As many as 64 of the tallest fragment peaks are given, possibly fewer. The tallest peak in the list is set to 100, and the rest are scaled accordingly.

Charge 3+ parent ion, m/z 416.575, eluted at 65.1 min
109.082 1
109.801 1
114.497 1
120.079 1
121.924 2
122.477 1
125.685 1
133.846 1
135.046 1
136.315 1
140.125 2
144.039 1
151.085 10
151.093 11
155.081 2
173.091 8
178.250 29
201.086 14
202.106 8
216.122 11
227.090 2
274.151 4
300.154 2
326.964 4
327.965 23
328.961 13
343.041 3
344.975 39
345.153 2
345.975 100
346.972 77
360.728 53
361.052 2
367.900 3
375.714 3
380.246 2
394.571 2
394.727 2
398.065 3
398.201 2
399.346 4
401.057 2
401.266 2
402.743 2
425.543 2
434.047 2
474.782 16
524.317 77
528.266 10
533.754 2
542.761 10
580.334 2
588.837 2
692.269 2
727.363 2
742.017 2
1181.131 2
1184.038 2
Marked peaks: 360.73 (y_5 2+); 474.78 (y_7 2+); 524.32 (y_8 2+); 588.84 (y_9 2+); 201.09 (b_2); 300.15 (b_3); 528.27 (b_5); 173.09 (a_2)
Rank 1: AEVLDLRRLY
Certainty: 0.90
PTMs: none
Chemical formula: C56H94N16O16
Backbone bonds with an ion: 4 of 9
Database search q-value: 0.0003
Source protein: DNA-directed RNA polymerase I subunit RPA1 (POLR1A, O95602)
Location: 1592-1601
Precursor neutral mass: 1246.703 Da

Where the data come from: Organism: Homo sapiens. The sample: material: CD34-enriched hematopoietic progenitor cells from mobilized blood; clinical group: benign (no hematological malignancy); extract: HLA class I peptides (W6/32 immunoaffinity); method: nano-LC-MS/MS, Orbitrap Fusion Lumos, CID, positive. No protease was added before measurement. These are CID spectra.